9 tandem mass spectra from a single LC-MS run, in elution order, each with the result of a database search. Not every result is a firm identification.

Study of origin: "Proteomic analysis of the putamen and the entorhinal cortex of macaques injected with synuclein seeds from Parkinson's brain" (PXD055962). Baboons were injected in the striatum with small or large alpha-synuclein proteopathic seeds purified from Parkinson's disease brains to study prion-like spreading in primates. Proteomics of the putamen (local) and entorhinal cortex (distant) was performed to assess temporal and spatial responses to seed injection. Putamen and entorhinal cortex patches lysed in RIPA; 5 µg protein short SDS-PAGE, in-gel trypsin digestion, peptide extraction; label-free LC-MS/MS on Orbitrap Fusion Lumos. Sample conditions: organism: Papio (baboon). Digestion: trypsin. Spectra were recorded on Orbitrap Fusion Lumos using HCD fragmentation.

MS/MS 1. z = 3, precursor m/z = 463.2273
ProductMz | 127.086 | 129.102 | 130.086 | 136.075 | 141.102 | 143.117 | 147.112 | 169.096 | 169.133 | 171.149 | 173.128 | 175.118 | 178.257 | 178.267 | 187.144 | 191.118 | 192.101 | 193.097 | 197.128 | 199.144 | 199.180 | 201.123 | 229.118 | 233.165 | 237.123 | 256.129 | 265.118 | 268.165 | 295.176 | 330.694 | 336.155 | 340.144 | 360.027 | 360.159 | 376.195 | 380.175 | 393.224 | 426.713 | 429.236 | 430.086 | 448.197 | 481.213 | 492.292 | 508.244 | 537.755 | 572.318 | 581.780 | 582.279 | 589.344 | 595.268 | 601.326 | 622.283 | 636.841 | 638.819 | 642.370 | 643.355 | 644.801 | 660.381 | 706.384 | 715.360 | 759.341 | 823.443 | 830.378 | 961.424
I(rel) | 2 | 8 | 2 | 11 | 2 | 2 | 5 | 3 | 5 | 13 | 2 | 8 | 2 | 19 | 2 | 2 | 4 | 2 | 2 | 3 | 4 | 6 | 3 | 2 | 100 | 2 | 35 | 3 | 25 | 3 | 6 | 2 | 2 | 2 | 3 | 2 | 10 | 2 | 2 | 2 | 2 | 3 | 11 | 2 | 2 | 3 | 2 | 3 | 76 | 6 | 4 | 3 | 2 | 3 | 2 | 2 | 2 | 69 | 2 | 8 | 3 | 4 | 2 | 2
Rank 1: VVDLMAHMASK[Carbamidomethyl]E
Confidence: 20%
Runners-up: VVDLMAHM[Carbamidomethyl]ASKE (15%); none of these (65%)
Explained peaks (first sequence):
622.283  y5
759.341  y6
380.175  y6++
830.378  y7
961.424  y8
481.213  y8++
537.755  y9++
595.268  y10++
644.801  y11++
199.144  b2
237.123  y4-H2O++
171.149  a2
340.144  internal MAH
360.159  internal DLM

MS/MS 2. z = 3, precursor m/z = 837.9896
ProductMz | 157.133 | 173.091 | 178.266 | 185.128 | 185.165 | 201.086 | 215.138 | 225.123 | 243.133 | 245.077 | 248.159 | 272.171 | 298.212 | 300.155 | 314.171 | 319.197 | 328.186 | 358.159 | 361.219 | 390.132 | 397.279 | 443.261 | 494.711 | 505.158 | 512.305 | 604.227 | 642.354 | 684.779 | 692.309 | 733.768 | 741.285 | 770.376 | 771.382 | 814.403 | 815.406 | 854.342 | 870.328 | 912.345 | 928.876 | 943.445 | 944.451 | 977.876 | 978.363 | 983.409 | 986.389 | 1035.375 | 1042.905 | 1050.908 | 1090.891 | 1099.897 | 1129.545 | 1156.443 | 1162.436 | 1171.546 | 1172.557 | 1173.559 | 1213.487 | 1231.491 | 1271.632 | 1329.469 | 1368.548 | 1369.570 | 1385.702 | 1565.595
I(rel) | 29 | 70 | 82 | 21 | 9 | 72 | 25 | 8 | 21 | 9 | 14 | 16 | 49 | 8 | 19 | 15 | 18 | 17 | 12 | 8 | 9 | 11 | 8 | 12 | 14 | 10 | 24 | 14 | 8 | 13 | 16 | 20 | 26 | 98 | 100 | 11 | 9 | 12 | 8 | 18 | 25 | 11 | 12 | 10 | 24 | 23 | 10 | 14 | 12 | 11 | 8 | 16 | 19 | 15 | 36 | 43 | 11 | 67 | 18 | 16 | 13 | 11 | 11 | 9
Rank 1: AELEDMEEVHPS[Phospho]DEEEEDATK
Confidence: 80%
Runners-up: none of these (20%)
Explained peaks:
248.159  y2
319.197  y3
692.309  y6
1329.469  y11
733.768  y12++
1565.595  y13
912.345  y15++
1035.375  y17++
1099.897  y18++
1156.443  y19++
201.086  b2
314.171  b3
1231.491  y11-H3PO4
1368.548  y12-H3PO4
684.779  y12-H3PO4++
928.876  y16-H3PO4++
986.389  y17-H3PO4++
1050.908  y18-H3PO4++
1090.891  y18-H2O++
173.091  a2
358.159  internal LED
390.132  internal MEE
505.158  internal EDME

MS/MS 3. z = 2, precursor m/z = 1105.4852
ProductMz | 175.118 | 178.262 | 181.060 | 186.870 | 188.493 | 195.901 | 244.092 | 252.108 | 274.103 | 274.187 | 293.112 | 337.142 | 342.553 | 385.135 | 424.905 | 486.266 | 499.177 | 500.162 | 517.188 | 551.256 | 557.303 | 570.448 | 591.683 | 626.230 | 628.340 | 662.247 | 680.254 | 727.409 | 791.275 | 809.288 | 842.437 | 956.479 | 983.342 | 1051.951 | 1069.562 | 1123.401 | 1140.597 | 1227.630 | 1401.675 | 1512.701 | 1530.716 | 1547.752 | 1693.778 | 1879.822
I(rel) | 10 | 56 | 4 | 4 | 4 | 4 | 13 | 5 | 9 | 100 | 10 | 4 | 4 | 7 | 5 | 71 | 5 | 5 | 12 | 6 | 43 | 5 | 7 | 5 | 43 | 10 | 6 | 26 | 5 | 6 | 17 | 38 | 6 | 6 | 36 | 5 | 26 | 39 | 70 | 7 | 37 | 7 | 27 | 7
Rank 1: DQSGEYEC[Propionamide]SALNDVAAPDVR
Confidence: 90%
Modified residues: propionamide on C8
Elemental formula: C90H140N26O37S
Cleavages seen: 15 of 19
Explained peaks:
175.118  y1
274.187  y2
486.266  y4
557.303  y5
628.340  y6
727.409  y7
842.437  y8
956.479  y9
1069.562  y10
1140.597  y11
1227.630  y12
1401.675  y13
1530.716  y14
1693.778  y15
244.092  b2
517.188  b5
680.254  b6
809.288  b7
983.342  b8
1512.701  y14-H2O
499.177  b5-H2O
500.162  b5-NH3
662.247  b6-H2O
791.275  b7-H2O
1123.401  b10-H2O
274.103  internal SGE
293.112  internal EY

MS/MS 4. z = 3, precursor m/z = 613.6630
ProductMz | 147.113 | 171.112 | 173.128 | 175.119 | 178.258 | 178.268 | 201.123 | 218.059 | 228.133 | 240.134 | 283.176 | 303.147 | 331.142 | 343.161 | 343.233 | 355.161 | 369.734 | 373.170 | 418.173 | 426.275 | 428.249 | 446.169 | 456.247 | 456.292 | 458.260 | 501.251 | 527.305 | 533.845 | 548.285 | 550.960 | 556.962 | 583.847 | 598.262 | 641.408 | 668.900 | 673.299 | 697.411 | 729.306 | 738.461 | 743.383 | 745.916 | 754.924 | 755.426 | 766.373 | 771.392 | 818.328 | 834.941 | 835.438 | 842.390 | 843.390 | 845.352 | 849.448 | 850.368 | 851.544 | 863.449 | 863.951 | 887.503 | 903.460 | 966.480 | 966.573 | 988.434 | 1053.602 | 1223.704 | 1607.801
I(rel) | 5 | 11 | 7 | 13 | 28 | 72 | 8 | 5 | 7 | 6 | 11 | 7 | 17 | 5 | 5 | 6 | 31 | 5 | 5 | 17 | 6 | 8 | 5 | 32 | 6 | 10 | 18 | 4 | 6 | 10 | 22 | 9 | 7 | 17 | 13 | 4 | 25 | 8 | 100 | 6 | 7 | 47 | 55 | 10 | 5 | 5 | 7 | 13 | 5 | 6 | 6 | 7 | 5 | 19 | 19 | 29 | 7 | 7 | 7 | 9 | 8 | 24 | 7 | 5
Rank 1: LGC[Carbamidomethyl]N[Deamidated]GLGLSDLPGKPLAR
Confidence: 99%
Modified residues: carbamidomethylation on C3 and deamidation on N4
Elemental formula: C79H135N23O25S
Cleavages seen: 14 of 17
Explained peaks:
175.119  y1
456.292  y4
641.408  y6
738.461  y7
369.734  y7++
851.544  y8
426.275  y8++
966.573  y9
1053.602  y10
527.305  y10++
583.847  y11++
1223.704  y12
668.900  y13++
697.411  y14++
754.924  y15++
834.941  y16++
556.962  y16+++
863.449  y17++
171.112  b2
331.142  b3
446.169  b4
673.299  b7
988.434  b10
745.916  y15-H2O++
598.262  b6-H2O
303.147  a3
418.173  a4
173.128  internal LS-CO
201.123  internal LS
218.059  internal GC[Carbamidomethyl]
228.133  internal GLG
283.176  internal PGK
343.161  internal N[Deamidated]GLG
373.170  internal GLSD
755.426  y15++ isotope
835.438  y16++ isotope
863.951  y17++ isotope

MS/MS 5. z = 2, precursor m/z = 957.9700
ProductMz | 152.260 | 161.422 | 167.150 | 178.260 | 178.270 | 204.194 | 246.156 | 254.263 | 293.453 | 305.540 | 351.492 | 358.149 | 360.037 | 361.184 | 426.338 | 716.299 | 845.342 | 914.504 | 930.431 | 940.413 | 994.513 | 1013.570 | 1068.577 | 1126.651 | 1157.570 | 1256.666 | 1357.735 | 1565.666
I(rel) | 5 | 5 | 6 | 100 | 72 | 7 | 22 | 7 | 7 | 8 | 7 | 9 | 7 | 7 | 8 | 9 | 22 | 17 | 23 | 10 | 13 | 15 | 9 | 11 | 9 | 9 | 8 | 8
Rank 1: NEEDATELVALAQAVN[Deamidated]AR
Confidence: 90%
Modified residues: deamidation on N16
Elemental formula: C79H131N23O32
Cleavages seen: 5 of 17
Explained peaks:
246.156  y2
361.184  y3
914.504  y9
1013.570  y10
1126.651  y11

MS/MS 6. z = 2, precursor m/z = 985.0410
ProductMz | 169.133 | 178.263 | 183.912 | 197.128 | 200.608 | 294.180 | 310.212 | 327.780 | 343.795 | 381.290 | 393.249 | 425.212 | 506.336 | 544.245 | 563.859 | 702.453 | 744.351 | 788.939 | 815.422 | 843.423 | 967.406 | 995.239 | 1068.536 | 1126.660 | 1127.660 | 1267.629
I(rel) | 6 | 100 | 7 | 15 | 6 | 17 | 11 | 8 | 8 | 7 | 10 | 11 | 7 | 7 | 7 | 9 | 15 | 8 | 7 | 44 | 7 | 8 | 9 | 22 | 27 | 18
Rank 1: PPSVFSEVPQAQPVLVFK
Confidence: 90%
Modified residues: none
Elemental formula: C94H145N21O25
Cleavages seen: 7 of 17
Explained peaks:
294.180  y2
393.249  y3
506.336  y4
702.453  y6
1126.660  y10
744.351  b7
843.423  b8
1068.536  b10
1267.629  b12
310.212  internal PVL
425.212  internal PQAQ
1127.660  y10 isotope

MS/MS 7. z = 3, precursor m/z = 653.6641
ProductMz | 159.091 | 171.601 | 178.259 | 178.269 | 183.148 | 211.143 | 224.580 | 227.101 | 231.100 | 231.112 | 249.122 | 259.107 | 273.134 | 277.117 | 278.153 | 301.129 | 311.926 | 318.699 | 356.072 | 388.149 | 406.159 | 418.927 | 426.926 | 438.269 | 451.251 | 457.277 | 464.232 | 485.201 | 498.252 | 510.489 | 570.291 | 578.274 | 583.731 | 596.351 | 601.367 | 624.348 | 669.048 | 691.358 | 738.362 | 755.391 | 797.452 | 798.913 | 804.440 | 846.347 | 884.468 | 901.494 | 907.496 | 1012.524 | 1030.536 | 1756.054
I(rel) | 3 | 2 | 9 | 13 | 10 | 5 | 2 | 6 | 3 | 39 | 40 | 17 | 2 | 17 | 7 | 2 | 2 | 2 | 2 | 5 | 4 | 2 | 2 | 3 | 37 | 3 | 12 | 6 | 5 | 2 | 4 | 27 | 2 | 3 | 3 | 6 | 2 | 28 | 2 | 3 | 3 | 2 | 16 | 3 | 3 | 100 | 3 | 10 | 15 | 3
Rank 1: IPM[Oxidation]PVNFNEPLSM[Carbamidomethyl]LQR
Confidence: 40%
Runners-up: none of these (60%)
Explained peaks:
691.358  y5
804.440  y6
901.494  y7
451.251  y7++
1030.536  y8
211.143  b2
884.468  y7-NH3
1012.524  y8-H2O
183.148  a2
227.101  internal EP

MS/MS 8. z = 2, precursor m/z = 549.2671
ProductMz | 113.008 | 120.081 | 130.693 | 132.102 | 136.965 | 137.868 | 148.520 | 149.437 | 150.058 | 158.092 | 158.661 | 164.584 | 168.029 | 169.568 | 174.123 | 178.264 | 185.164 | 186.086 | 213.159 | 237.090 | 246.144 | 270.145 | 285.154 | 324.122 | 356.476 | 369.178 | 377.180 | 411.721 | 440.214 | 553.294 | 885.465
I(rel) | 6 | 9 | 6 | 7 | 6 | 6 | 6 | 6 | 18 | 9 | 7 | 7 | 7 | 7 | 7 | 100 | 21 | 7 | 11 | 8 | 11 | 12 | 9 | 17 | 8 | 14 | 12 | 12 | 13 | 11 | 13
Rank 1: NAVTQFISSM
Confidence: 99%
Modified residues: none
Elemental formula: C47H76N12O16S
Cleavages seen: 5 of 9
Explained peaks:
150.058  y1
237.090  y2
324.122  y3
186.086  b2
285.154  b3
369.178  b4-NH3
158.092  a2
377.180  internal TQF
120.081  immonium F

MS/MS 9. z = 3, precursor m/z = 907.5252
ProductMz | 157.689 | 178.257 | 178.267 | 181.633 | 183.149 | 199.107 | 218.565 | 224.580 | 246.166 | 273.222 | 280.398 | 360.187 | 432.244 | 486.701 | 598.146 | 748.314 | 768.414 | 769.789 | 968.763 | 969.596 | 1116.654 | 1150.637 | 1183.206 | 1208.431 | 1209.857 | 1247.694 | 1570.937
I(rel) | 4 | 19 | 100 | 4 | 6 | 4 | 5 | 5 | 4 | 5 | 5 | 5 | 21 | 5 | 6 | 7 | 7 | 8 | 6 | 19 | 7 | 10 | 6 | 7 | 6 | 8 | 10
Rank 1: SAPTILGQPATIPIIMFPTLLIPTSK
Confidence: 60%
Runners-up: none of these (40%)
Explained peaks:
432.244  y4
969.596  y9
1116.654  y10
1570.937  y14
768.414  b8
1150.637  b12
1247.694  b13